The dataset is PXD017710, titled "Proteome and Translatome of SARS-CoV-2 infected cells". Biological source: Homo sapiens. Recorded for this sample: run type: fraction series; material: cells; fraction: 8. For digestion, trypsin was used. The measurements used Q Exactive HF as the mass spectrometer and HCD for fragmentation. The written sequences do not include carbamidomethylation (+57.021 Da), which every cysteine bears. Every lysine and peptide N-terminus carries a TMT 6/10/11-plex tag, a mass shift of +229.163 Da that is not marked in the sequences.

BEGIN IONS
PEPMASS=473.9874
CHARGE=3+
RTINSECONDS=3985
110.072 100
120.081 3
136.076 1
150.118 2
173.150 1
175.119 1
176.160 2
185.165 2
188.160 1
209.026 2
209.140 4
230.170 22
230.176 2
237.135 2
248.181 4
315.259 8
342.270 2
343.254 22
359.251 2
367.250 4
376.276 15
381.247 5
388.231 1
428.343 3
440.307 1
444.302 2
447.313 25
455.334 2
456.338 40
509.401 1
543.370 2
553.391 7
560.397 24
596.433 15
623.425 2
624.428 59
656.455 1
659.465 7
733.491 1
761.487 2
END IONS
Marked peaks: 376.276 is y1 | 447.313 is y2 | 560.397 is y3 | 659.465 is y4 | 343.254 is b1 | 456.338 is b2 | 553.391 is b3 | 624.428 is b4 | 761.487 is b5 | 381.247 is b5++ | 359.251 is y1-NH3 | 543.370 is y3-NH3 | 315.259 is a1 | 428.343 is a2 | 596.433 is a4 | 733.491 is a5 | 209.140 is internal HV-CO | 237.135 is internal HV | 110.072 is immonium H | 230.170 is tag ion
Peptide call: IIPAHVIAK
Estimated confidence: near certain, 99%
Organism: Homo sapiens